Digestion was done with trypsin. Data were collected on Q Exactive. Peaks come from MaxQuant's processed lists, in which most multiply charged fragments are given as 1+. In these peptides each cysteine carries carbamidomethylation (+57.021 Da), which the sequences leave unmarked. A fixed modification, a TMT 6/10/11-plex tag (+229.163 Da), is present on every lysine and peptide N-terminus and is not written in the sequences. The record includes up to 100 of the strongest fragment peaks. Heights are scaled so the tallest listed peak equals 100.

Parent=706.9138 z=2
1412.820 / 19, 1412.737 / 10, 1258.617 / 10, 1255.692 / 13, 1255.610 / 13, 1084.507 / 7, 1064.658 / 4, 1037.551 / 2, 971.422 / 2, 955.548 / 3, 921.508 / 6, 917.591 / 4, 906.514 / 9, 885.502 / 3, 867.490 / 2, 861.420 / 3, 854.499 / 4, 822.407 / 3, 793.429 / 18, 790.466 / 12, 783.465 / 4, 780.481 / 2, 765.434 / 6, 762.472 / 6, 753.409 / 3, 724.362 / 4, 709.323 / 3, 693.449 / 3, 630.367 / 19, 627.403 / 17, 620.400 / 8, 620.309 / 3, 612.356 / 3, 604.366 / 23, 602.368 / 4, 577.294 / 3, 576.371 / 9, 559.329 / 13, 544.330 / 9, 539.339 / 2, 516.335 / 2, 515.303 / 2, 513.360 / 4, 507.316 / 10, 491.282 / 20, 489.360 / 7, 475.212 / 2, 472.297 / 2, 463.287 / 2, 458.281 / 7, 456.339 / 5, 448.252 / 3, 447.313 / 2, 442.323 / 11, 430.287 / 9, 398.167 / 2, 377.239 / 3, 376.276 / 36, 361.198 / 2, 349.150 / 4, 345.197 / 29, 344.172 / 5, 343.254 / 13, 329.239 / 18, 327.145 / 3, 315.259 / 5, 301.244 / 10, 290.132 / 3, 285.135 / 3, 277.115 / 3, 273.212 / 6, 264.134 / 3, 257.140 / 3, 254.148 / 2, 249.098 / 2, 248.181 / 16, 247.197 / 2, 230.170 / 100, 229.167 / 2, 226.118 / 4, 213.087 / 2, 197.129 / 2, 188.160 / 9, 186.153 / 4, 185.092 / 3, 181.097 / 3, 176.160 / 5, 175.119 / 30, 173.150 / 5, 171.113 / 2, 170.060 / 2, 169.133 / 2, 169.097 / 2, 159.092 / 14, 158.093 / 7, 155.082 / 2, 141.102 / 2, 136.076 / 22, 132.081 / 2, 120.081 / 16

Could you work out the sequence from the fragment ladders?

A neutral mass of 1411.813 Da follows from the precursor at m/z 706.9138 with charge 2+.

y ions: C-terminus first, starting mass water plus a proton (19.018):
y1 376.276: +357.258 = K(+229.16)
y2 507.316: +131.040 = M
y3 620.400: +113.084 = L/I
y4 783.465: +163.065 = Y
y5 854.499: +71.034 = A
y6 955.548: +101.049 = T
Between the last y ion and the whole peptide (MH+): 457.27 = possibly D + L/I, or E + V, or M + P, after taking off the terminal +229.16

b fragments, read from the N-terminus, starting with one proton (1.007):
b1 345.197: +344.190 = D with the terminal +229.16
b2 458.281: +113.084 = L/I
b3 559.329: +101.048 = T
b4 630.367: +71.038 = A
b5 793.429: +163.062 = Y
b6 906.514: +113.085 = L/I
b7 1037.551: +131.037 = M
Last b ion to whole peptide (MH+, less water): 357.26 = K(+229.16)

DLTAYLMK is the matched peptide, and its calculated mass is 1411.815 Da. The ladders do not distinguish L from I.

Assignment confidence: firm
Peak identities: y1 376.276, y2 507.316, y3 620.400, y4 783.465, y5 854.499, y6 955.548, b1 345.197, b2 458.281, b3 559.329, b4 630.367, b5 793.429, b6 906.514, b7 1037.551, b4-H2O 612.356, a2 430.287, a4 602.368, a5 765.434, p 1412.820, Imm-Y 136.076, tag ion 230.170